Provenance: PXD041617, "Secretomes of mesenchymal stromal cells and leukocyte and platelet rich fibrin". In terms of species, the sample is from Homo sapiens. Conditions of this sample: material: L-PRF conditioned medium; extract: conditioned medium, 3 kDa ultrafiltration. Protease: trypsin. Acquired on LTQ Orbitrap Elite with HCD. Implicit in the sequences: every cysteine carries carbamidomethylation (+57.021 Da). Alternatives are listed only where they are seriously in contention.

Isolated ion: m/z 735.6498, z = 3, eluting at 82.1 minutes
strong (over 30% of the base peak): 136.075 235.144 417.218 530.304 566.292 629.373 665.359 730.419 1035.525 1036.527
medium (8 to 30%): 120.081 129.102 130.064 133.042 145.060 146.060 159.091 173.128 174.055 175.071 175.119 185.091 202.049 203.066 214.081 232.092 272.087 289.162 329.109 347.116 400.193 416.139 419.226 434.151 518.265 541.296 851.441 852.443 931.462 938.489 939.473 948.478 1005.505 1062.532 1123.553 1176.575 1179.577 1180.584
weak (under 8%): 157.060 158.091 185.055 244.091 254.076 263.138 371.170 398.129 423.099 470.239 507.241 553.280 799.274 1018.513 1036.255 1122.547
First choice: VYCDM[Oxidation]NTENGGW[Dioxidation]TVIQNR (90%)
Chemical formula: C90H137N27O34S2; Precursor mass error: +0.6 ppm; Matched intensity: 38%; Bond coverage: 11 of 17; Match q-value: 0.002; Species: Homo sapiens; Stretches of unproven order: V1-Y2, C3-N6, T7-E8, G11-W12
Fragment annotation:
mz,ion
133.042,imm. C(cam)
136.075,imm. Y
158.091,y1-NH3+
159.091,imm. W
175.119,y1+
235.144,a2+
263.138,b2+
289.162,y2+
400.193,y3-NH3+
417.218,y3+
423.099,CDM[Oxidation] internal
530.304,y4+
629.373,y5+
730.419,y6+
799.274,b6+
931.462,y7-NH3+
1005.505,y8+
1062.532,y9+
1176.575,y10+